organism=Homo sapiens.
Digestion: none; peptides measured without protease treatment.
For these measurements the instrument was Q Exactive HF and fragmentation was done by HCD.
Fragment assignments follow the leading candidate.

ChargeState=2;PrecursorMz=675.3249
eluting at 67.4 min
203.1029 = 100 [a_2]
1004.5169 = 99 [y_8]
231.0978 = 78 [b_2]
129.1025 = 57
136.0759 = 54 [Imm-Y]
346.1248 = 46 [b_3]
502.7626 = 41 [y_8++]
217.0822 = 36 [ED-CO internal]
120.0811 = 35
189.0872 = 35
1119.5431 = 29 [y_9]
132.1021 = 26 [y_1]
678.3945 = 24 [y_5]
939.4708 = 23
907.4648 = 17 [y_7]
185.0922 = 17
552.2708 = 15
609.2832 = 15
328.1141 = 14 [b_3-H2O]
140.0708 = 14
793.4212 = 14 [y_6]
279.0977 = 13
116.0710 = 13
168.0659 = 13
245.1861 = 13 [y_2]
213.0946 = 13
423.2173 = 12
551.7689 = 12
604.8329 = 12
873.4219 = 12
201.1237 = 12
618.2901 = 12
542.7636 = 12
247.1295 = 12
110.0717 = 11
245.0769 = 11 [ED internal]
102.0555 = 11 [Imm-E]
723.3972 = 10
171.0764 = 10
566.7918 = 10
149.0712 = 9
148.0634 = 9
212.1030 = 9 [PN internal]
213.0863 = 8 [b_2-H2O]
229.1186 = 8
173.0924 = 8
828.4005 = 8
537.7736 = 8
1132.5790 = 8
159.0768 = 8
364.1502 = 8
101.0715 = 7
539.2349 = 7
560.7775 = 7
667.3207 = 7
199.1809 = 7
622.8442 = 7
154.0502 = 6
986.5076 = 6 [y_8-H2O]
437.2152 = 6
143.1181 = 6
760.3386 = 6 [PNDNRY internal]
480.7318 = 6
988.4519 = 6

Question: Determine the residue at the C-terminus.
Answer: Residue: leucine or isoleucine (L/I).

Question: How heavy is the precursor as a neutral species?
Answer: The value is 1348.635 Da, the product of (m/z − 1.00728) and 2.

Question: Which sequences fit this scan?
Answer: TEDPNDNRYLL
Match probability: 0.99
Could also be: none found